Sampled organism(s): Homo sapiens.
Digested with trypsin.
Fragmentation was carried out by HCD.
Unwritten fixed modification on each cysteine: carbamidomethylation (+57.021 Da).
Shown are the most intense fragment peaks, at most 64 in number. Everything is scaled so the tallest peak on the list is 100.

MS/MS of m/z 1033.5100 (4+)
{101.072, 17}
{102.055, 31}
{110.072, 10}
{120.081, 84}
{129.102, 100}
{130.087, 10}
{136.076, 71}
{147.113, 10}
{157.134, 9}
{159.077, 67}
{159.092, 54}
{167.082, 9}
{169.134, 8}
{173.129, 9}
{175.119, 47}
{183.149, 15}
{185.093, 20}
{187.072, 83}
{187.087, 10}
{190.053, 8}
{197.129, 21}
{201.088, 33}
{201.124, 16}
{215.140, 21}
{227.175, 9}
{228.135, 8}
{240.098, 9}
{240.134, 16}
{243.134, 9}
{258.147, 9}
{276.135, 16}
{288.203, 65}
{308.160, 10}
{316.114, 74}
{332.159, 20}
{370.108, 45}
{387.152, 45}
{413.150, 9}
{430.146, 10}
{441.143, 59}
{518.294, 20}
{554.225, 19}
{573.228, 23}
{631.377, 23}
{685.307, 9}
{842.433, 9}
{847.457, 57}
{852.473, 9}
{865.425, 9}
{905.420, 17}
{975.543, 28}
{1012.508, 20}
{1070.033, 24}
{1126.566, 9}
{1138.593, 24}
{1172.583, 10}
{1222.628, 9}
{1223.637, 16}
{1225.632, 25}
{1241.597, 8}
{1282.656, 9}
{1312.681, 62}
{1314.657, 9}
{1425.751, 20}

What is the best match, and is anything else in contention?
DAEAWFNEKSKELTTEIDNNIEQISSYKSEITELR
Reliability: 0.99
Runners-up: none in contention

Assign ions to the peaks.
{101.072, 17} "Imm-Q"
{102.055, 31} "Imm-E"
{110.072, 10} "?"
{120.081, 84} "Imm-F"
{129.102, 100} "?"
{130.087, 10} "?"
{136.076, 71} "Imm-Y"
{147.113, 10} "?"
{157.134, 9} "?"
{159.077, 67} "a2"
{159.092, 54} "Imm-W"
{167.082, 9} "?"
{169.134, 8} "?"
{173.129, 9} "int. IS-CO"
{175.119, 47} "y1"
{183.149, 15} "?"
{185.093, 20} "?"
{187.072, 83} "b2"
{187.087, 10} "?"
{190.053, 8} "?"
{197.129, 21} "int. LT-H2O"
{201.088, 33} "int. AE"
{201.124, 16} "int. IS"
{215.140, 21} "int. LT"
{227.175, 9} "?"
{228.135, 8} "int. NI"
{240.098, 9} "?"
{240.134, 16} "int. EK-H2O"
{243.134, 9} "int. EL"
{258.147, 9} "int. EK"
{276.135, 16} "?"
{288.203, 65} "y2"
{308.160, 10} "?"
{316.114, 74} "b3"
{332.159, 20} "?"
{370.108, 45} "?"
{387.152, 45} "b4"
{413.150, 9} "?"
{430.146, 10} "?"
{441.143, 59} "?"
{518.294, 20} "y4"
{554.225, 19} "?"
{573.228, 23} "b5"
{631.377, 23} "y5"
{685.307, 9} "?"
{842.433, 9} "?"
{847.457, 57} "y7"
{852.473, 9} "?"
{865.425, 9} "?"
{905.420, 17} "?"
{975.543, 28} "y8"
{1012.508, 20} "y17++"
{1070.033, 24} "y18++"
{1126.566, 9} "y19++"
{1138.593, 24} "y9"
{1172.583, 10} "?"
{1222.628, 9} "?"
{1223.637, 16} "?"
{1225.632, 25} "y10"
{1241.597, 8} "y21++"
{1282.656, 9} "?"
{1312.681, 62} "y11"
{1314.657, 9} "?"
{1425.751, 20} "y12"

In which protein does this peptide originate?
Keratin, type I cytoskeletal 10 (KRT10, P13645), residues 335 to 369.

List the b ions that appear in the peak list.
b2, b3, b4 and b5.

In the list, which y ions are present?
y1, y2, y4, y5, y7, y8, y9, y10, y11, y12, y17, y18, y19 and y21.